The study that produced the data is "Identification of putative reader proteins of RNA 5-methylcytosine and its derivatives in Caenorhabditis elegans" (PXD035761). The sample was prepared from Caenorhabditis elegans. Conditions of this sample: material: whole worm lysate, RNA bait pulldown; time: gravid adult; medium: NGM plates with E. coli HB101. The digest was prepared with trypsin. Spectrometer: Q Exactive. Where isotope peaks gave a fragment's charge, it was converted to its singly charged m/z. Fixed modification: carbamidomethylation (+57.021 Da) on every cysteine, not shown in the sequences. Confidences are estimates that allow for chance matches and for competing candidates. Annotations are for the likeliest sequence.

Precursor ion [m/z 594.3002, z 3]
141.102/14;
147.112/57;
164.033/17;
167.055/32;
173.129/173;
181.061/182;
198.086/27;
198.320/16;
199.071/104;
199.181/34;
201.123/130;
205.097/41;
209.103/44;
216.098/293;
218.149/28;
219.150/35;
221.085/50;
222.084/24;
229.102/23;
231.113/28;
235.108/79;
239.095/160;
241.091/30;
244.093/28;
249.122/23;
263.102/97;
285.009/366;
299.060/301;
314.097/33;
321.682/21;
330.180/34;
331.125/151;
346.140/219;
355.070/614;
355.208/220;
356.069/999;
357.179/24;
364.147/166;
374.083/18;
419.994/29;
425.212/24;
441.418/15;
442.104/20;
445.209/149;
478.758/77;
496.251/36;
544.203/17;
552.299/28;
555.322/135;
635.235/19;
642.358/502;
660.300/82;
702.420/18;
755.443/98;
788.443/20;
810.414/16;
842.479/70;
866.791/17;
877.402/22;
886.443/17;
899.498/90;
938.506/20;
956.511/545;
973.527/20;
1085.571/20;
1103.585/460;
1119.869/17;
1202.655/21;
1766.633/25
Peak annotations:
* 147.112 = y1
* 218.149 = y2
* 355.208 = y3
* 555.322 = y5
* 642.358 = y6
* 321.682 = y6++
* 755.443 = y7
* 842.479 = y8
* 899.498 = y9
* 956.511 = y10
* 478.758 = y10++
* 1103.585 = y11
* 552.299 = y11++
* 1202.655 = y12
* 216.098 = b2
* 331.125 = b3
* 201.123 = y2-NH3
* 938.506 = y10-H2O
* 1085.571 = y11-H2O
* 198.086 = b2-H2O
* 199.071 = b2-NH3
* 314.097 = b3-NH3
* 660.300 = b6-H2O
* 205.097 = FG internal
* 209.103 = HA internal
* 231.113 = FT-H2O internal
* 235.108 = DF-CO internal
* 244.093 = QD internal
* 249.122 = FT internal
* 263.102 = DF internal
* 346.140 = DFT-H2O internal
* 364.147 = DFT internal
* 425.212 = SSIH internal
Peptide call: SQDFTVFGGSLSSIHAK
How sure: confident, 99%
PTMs: none
Precursor error: -0.2 ppm
Bond coverage: 13 of 16
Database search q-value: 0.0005
Source protein: Propionyl-CoA carboxylase beta chain, mitochondrial (pccb-1, Q20676)